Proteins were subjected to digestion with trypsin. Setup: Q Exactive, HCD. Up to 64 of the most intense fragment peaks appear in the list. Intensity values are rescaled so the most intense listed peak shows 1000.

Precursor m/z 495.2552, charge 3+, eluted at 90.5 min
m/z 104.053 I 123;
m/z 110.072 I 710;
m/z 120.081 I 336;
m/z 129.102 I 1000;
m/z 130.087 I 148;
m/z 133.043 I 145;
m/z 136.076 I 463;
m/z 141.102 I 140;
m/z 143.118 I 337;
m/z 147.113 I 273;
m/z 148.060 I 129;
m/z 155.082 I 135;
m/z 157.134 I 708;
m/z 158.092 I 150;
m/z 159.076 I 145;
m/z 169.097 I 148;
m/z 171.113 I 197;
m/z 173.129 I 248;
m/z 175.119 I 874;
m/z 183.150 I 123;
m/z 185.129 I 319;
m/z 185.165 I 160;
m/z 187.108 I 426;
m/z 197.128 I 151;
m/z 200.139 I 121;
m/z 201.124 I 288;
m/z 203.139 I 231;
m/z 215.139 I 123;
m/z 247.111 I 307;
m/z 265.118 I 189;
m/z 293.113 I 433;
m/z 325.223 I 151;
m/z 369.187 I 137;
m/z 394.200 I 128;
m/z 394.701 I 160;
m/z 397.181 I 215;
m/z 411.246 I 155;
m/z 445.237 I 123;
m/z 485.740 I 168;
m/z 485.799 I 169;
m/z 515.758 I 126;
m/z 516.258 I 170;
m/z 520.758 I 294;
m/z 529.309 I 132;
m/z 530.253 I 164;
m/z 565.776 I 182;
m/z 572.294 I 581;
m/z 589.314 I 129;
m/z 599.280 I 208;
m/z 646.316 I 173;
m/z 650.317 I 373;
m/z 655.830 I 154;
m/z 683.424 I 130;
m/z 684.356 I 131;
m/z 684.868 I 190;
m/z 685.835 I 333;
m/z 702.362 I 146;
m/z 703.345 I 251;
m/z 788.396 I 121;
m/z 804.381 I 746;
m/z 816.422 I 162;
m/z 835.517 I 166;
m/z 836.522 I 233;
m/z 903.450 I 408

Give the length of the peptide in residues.
It contains 13 residues.

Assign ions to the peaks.
104.053 immonium M, 110.072 immonium H, 136.076 immonium Y, 157.134 a2, 158.092 y1-NH3, 175.119 y1, 185.129 b2, 397.181 int. STAH, 520.758 y8++, 572.294 y4, 646.316 b12-H2O++, 650.317 y11++, 685.835 y12++, 804.381 y6, 903.450 y7

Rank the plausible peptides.
LASTAHVTMPYHR, 99%

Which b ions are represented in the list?
b2.

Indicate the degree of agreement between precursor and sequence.
A theoretical m/z of 495.2540 puts the error at +2.4 ppm.

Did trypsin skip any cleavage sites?
No, none.